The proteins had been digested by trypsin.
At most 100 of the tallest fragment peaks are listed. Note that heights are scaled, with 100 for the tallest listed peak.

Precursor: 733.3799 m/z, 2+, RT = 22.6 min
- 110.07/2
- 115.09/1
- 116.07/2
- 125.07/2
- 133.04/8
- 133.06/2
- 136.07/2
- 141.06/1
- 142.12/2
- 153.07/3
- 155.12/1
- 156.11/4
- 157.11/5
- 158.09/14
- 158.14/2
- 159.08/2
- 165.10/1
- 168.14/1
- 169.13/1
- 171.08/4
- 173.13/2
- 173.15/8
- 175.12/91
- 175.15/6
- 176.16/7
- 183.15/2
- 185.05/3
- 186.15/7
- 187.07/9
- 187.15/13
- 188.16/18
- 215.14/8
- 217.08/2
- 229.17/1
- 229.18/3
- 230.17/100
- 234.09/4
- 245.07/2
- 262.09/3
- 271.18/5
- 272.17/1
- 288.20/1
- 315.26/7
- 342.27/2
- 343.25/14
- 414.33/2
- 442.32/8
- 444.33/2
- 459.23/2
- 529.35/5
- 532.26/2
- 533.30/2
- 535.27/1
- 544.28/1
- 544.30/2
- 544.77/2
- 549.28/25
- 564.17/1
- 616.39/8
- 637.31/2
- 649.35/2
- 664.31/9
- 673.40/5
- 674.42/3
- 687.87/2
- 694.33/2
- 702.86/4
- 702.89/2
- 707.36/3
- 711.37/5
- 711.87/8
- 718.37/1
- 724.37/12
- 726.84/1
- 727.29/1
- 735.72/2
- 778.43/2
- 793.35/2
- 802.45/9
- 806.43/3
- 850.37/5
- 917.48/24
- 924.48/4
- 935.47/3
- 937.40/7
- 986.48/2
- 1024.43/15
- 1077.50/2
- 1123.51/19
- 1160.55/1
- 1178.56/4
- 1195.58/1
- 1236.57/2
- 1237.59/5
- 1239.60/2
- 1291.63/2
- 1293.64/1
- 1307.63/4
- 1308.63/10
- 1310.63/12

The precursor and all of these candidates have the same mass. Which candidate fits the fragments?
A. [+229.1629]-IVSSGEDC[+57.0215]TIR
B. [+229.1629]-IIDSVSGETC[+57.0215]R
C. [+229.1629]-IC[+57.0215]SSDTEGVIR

The answer is A.

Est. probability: 99%
Peak assignments:
m/z 230.17: whole tag
m/z 175.12: y1
m/z 549.28: y4
m/z 917.48: b7
m/z 1123.51: y10
m/z 1024.43: y9
m/z 343.25: b1
m/z 158.09: y1-NH3
m/z 724.37: precursor-H2O++
m/z 664.31: y5
m/z 802.45: b6
m/z 187.07: int(GE)
m/z 442.32: b2
m/z 616.39: b4
m/z 133.04: imm(C(cam))
m/z 215.14: int(TI)
m/z 315.26: a1
m/z 937.40: y8
m/z 529.35: b3
m/z 850.37: y7
m/z 673.40: b5
m/z 157.11: y1-H2O
m/z 271.18: y2-NH3
m/z 1178.56: b9
m/z 245.07: int(ED)
m/z 793.35: y6
m/z 414.33: a2
m/z 1077.50: b8
m/z 1291.63: b10
m/z 217.08: int(ED-CO)
m/z 288.20: y2
m/z 1160.55: b9-H2O